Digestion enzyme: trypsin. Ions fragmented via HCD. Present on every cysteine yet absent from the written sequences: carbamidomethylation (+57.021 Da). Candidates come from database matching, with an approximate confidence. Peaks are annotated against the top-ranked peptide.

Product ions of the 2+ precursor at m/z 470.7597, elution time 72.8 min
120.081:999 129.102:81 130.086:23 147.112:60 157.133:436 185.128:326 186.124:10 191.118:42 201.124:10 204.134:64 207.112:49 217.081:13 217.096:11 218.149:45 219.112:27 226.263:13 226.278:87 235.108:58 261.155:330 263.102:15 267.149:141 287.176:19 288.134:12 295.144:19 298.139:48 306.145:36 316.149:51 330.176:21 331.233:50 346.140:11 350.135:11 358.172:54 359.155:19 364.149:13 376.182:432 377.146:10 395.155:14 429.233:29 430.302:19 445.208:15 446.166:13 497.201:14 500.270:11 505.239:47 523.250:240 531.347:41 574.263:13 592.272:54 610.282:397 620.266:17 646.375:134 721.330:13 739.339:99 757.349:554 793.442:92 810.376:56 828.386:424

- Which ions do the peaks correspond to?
  y1 at 147.112, y2 at 218.149, y3 at 331.233, y4 at 430.302, y5 at 531.347, y6 at 646.375, y7 at 793.442, b2 at 295.144, b5 at 610.282, y1-H2O at 129.102, y1-NH3 at 130.086, y2-NH3 at 201.124, b5-H2O at 592.272, a2 at 267.149, internal DTV-H2O at 298.139, internal DTV at 316.149, internal FDT-H2O at 346.140, internal FDT at 364.149, internal DTVL at 429.233, imm F at 120.081

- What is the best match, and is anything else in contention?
  * FFDTVLAK - 99%

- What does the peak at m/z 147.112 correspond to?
  m/z 147.112 is labelled y1, which refers to the last residue (K), charge 1+.